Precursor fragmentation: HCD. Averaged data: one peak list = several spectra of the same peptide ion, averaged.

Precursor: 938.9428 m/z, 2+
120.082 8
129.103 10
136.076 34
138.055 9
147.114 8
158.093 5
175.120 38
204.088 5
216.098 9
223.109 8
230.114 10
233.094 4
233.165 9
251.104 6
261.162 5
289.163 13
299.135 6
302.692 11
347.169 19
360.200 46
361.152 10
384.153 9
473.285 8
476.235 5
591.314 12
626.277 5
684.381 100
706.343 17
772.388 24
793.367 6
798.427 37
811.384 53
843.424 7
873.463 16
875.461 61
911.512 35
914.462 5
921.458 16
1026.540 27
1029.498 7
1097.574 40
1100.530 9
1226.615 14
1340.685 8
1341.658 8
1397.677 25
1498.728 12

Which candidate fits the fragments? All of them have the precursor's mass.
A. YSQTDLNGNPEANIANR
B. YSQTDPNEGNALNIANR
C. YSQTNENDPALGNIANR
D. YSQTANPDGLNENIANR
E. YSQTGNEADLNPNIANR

E (YSQTGNEADLNPNIANR). Count of matched b and y ions: 7 for A, 7 for B, 7 for C, 7 for D and 13 for E.

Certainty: confident, 99%
Labelled peaks:
| m/z | ion |
|---|---|
| 136.076 | imm. Y |
| 158.093 | y1-NH3 |
| 175.120 | y1 |
| 216.098 | internal SQ |
| 223.109 | a2 |
| 230.114 | internal QT |
| 233.094 | b2-H2O |
| 251.104 | b2 |
| 289.163 | y2 |
| 360.200 | y3 |
| 361.152 | b3-H2O |
| 473.285 | y4 |
| 684.381 | y6 |
| 798.427 | y7 |
| 911.512 | y8 |
| 1026.540 | y9 |
| 1097.574 | y10 |
| 1226.615 | y11 |
| 1397.677 | y13 |
| 1498.728 | y14 |